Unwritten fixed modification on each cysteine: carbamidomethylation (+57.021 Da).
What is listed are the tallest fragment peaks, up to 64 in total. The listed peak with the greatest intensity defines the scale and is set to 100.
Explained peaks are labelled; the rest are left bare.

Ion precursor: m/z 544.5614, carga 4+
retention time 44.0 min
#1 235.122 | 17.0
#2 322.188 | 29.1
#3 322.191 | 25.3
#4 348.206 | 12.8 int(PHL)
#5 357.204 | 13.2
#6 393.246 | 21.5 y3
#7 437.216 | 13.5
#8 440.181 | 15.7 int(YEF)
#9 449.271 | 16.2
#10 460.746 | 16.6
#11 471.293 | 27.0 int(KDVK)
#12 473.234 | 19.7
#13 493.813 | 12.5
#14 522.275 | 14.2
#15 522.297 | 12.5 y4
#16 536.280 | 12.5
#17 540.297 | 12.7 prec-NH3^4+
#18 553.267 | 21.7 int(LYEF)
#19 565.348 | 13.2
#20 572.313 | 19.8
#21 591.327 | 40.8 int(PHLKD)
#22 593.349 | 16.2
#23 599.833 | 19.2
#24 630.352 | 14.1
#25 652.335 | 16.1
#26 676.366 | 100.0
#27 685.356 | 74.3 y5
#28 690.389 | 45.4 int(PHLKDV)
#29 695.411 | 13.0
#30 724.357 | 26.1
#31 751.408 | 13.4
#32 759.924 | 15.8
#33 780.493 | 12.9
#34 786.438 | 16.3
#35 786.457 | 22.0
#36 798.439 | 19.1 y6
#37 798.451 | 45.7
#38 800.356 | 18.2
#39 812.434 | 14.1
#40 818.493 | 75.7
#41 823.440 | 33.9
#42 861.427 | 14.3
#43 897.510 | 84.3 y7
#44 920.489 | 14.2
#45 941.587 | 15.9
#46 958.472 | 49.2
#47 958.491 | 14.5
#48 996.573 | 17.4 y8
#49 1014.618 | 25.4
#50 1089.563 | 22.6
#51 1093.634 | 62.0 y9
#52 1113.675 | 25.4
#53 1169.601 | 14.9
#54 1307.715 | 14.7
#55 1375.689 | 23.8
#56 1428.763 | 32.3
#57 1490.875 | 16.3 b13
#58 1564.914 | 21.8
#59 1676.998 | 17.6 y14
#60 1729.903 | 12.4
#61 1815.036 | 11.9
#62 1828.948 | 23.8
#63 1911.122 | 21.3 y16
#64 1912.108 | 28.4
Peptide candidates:
1. TYPHLKDVKPVVLYEFVK	0.99
Mods: none | Molecular formula: C106H163N23O26 | Error: +1.2 ppm | Backbone bonds with an ion: 9 of 17 | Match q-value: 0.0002 | Order not shown by the fragments: T1-Y2, P3-H4, L5-K9, F16-K18

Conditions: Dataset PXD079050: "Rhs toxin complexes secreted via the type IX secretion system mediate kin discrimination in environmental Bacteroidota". The sample derives from Chryseobacterium nematophagum. The sample: material: culture supernatant (secreted proteins); time: overnight culture; extract: TCA precipitation. The sample was digested using trypsin. MS used: timsTOF HT.